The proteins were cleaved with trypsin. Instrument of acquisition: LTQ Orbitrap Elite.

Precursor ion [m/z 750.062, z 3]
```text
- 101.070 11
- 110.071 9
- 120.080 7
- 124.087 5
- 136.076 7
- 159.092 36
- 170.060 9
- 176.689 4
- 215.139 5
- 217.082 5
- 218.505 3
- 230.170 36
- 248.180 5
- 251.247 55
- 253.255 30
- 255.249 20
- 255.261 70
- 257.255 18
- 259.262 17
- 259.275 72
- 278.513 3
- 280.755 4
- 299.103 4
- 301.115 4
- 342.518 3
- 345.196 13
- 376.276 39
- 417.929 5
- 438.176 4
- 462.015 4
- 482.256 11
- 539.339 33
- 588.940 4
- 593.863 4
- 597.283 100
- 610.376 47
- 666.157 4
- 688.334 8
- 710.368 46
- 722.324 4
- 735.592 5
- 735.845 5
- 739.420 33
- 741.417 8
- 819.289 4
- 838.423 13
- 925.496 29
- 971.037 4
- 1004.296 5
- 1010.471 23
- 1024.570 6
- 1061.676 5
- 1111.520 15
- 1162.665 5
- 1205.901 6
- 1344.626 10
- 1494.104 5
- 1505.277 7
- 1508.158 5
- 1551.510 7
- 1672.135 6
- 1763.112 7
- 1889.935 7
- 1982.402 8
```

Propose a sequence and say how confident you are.
(+229.16)-DHDIQGDTLVWEAYK(+229.16) - 0.99

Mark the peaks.
101.070 [imm Q] | 110.071 [imm H] | 136.076 [imm Y] | 159.092 [imm W] | 215.139 [int. TL] | 217.082 [int. DT] | 230.170 [whole tag] | 301.115 [int. QGD] | 345.196 [b1+] | 376.276 [y1+] | 482.256 [b2+] | 539.339 [y2+] | 597.283 [b3+] | 610.376 [y3+] | 710.368 [b4+] | 739.420 [y4+] | 838.423 [b5+] | 925.496 [y5+] | 1010.471 [b7+] | 1024.570 [y6+] | 1111.520 [b8+]

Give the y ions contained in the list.
y1, y2, y3, y4, y5 and y6.

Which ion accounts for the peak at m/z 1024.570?
m/z 1024.570 represents y6+, namely the last 6 residues (VWEAYK), charge 1+.